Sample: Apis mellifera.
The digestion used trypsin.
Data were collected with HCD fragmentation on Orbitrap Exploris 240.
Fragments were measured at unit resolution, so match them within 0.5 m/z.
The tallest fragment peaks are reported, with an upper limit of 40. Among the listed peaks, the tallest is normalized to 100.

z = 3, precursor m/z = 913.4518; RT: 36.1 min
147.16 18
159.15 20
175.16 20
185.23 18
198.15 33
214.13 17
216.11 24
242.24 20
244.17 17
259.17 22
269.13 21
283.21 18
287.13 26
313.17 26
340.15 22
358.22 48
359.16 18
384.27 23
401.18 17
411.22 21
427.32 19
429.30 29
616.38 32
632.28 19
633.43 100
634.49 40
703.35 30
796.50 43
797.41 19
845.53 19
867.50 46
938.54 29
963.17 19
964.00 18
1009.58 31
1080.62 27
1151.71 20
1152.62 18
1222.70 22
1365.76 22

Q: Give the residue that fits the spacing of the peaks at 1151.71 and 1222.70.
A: The distance between the peaks is 70.99, which fits the residue mass of alanine (A), 71.04.

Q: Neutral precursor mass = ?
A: Take the m/z, subtract 1.00728, multiply what remains by 3, and you get 2737.334 Da.

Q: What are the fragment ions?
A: {"y5": 633.43, "b5": 358.22, "y7": 867.50, "y6": 796.50, "y5 M+1": 634.49, "b3-H2O": 198.15, "y5-NH3": 616.38, "y9": 1009.58, "b6": 429.30, "y8": 938.54, "y10": 1080.62, "b4": 287.13, "b3": 216.11, "y12": 1222.70, "b5-H2O": 340.15, "y2-NH3 or a4": 259.17, "b4-H2O or y4^2+": 269.13, "b6-H2O": 411.22, "y11": 1151.71, "y1": 175.16, "y6 M+1": 797.41, "y20^2+ or b24-H2O^2+": 963.17, "y11 M+1": 1152.62}

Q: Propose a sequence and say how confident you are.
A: ASGAAAWGAAPPSHAAAAAAAAAAYPPYTR 99%